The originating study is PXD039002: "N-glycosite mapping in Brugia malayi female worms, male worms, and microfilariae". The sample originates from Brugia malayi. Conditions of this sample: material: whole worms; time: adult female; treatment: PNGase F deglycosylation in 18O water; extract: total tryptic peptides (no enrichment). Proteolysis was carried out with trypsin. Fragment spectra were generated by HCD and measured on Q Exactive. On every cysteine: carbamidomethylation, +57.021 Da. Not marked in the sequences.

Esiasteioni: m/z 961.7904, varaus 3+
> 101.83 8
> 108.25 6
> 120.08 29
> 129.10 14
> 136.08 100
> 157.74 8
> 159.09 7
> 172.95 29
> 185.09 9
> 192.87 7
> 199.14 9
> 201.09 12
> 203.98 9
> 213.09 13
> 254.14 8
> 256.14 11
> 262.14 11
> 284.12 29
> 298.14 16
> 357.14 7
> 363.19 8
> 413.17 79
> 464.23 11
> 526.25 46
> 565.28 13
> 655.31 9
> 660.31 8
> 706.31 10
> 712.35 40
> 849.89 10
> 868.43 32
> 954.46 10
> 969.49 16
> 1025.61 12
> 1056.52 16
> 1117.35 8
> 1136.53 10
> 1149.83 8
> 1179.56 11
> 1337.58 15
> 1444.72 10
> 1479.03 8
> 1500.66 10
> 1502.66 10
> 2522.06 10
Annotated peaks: immonium F 120.08 | y1-H2O 129.10 | immonium Y 136.08 | immonium W 159.09 | a2 185.09 | VV internal 199.14 | AE internal 201.09 | b2 213.09 | y2 262.14 | b3 284.12 | PAE internal 298.14 | y3 363.19 | b4 413.17 | y4 464.23 | b5 526.25 | y5 565.28 | y6 712.35 | y8 868.43 | y9 969.49 | y10 1056.52 | y22^2+ 1179.56 | b13 1337.58 | b14 1500.66
Potential peptides:
1) DPAEIPWGVDGAEYVVESTGVFTTTDK 0.99
Mods: none
Elemental formula: C129H191N29O46
Precursor error: -0.1 ppm
Intensity explained: 72%
Bond coverage: 14 of 26
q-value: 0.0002
Neutral mass: 2882.349 Da
Order taken from the database: D1-P2, P6-E13, V15-E17, G20-V21, D26-K27